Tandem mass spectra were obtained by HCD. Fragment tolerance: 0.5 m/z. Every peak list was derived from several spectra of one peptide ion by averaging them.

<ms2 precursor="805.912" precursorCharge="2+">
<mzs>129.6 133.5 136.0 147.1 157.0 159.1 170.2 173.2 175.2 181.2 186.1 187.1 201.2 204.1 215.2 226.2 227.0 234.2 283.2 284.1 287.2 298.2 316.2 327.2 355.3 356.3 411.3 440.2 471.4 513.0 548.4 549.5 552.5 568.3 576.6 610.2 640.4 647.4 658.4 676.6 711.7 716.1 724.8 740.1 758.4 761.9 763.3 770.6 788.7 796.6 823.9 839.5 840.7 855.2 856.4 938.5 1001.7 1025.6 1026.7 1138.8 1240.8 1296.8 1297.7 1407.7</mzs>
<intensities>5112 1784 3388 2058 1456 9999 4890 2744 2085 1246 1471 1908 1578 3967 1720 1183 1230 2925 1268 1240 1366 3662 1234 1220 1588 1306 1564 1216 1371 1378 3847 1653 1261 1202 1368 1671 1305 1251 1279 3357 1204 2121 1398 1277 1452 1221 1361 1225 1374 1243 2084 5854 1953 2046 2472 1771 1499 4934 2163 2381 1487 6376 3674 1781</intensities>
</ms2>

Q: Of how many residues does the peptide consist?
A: 14 residues.

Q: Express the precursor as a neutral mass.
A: The expression (m/z − 1.00728) × 2 evaluates to 1609.809 Da.

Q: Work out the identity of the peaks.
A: 147.1 -> y1; 234.2 -> y2; 548.4 -> y5; 676.6 -> y6; 839.5 -> y7; 938.5 -> y8; 1025.6 -> y9; 1138.8 -> y10; 1296.8 -> y12; 298.2 -> b2-NH3; 355.3 -> b3-NH3; 568.3 -> b5-H2O; 287.2 -> a2; 136.0 -> imm(Y); 549.5 -> y5 13C; 840.7 -> y7 13C; 1026.7 -> y9 13C; 1297.7 -> y12 13C

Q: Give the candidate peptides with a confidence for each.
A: WQGTLSVYQSNISK (0.99)

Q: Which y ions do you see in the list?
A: y1, y2, y5, y6, y7, y8, y9, y10 and y12.

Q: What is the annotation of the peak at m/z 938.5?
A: m/z 938.5 is due to y8, that is, the last 8 residues (VYQSNISK), charge 1+.